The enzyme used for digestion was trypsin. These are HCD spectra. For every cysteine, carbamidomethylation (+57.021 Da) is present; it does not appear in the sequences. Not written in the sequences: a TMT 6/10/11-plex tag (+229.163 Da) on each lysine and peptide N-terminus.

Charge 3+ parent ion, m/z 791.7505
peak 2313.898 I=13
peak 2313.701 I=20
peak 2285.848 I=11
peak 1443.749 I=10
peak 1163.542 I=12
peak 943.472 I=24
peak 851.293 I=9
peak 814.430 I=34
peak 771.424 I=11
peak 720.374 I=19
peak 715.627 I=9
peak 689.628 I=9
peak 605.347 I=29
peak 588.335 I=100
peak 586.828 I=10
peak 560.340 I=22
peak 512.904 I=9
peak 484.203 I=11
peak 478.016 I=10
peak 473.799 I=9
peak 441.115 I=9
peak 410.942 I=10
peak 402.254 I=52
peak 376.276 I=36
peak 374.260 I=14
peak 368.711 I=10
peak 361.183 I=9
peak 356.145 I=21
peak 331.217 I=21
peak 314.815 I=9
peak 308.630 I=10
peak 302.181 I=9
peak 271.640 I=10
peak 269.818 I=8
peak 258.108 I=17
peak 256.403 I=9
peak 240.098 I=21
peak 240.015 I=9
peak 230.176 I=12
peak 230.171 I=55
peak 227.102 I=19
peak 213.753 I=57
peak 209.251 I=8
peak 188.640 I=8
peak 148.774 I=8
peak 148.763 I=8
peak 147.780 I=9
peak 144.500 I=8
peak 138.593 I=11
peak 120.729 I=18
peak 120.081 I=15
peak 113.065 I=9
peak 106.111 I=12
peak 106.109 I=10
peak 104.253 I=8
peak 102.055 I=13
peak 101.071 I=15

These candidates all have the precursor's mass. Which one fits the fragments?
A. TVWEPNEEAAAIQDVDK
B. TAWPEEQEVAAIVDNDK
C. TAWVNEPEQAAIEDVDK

The answer is TAWPEEQEVAAIVDNDK, option B. Counting the matched b and y ions gives 3 for A, 9 for B and 6 for C.

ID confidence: 0.99
Fragment assignments: 101.071 imm Q, 102.055 imm E, 188.640 y(1)(2+), 230.171 cleaved tag, 331.217 b(1), 356.145 int PEE, 374.260 a(2), 376.276 y(1), 402.254 b(2), 484.203 int PEEQ, 560.340 a(3), 588.335 b(3), 605.347 y(3), 720.374 y(4), 814.430 b(5), 943.472 b(6)